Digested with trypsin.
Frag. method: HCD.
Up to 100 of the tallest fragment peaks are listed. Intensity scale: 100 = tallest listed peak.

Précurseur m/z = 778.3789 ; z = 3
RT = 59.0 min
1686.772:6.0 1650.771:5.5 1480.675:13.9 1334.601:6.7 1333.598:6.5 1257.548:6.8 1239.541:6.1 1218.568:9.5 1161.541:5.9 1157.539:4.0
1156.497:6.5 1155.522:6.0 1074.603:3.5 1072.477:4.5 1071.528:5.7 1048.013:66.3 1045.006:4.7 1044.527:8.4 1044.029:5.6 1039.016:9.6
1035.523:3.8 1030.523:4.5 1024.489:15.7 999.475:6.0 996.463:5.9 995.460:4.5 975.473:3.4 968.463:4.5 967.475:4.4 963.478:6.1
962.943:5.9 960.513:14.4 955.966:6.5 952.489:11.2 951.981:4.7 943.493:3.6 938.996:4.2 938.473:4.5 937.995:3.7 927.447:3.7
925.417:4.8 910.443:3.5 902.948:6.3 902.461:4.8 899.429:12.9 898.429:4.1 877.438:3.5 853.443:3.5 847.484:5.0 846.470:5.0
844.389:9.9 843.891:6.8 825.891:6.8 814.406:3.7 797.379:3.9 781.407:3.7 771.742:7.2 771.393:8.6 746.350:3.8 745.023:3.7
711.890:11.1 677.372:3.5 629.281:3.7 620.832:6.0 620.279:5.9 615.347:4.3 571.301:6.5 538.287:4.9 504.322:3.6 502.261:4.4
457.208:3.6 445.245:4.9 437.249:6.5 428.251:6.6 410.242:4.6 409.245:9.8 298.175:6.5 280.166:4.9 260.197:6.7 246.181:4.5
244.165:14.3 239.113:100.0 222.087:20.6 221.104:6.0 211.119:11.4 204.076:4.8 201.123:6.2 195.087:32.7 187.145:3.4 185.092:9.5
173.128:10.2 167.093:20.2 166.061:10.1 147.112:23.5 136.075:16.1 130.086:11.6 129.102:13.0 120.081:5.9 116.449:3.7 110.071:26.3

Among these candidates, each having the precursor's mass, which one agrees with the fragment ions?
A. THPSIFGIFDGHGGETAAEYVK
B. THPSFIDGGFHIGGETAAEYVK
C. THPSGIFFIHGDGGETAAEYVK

(A)

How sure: 0.99
Peaks accounted for: y1+ at 147.112 | y2+ at 246.181 | y3+ at 409.245 | y4+ at 538.287 | y7+ at 781.407 | y8+ at 910.443 | y9+ at 967.475 | y10+ at 1024.489 | y11+ at 1161.541 | y12+ at 1218.568 | y13+ at 1333.598 | y14+ at 1480.675 | y15++ at 797.379 | y16+ at 1650.771 | y16++ at 825.891 | y17++ at 899.429 | y18++ at 955.966 | y19++ at 999.475 | y20++ at 1048.013 | b2+ at 239.113 | b8+ at 853.443 | b18++ at 898.429 | b19++ at 962.943 | y1-H2O+ at 129.102 | y1-NH3+ at 130.086 | y20-H2O++ at 1039.016 | b2-H2O+ at 221.104 | a2+ at 211.119 | int GH-CO at 167.093 | int SI-CO at 173.128 | int PS at 185.092 | int GH at 195.087 | int SI at 201.123 | int PSI-H2O at 280.166 | int PSI at 298.175 | int PSIF at 445.245 | int PSIFG at 502.261 | int PSIFGI at 615.347 | Imm-H at 110.071 | Imm-F at 120.081 | Imm-Y at 136.075 | y13+ 13C at 1334.601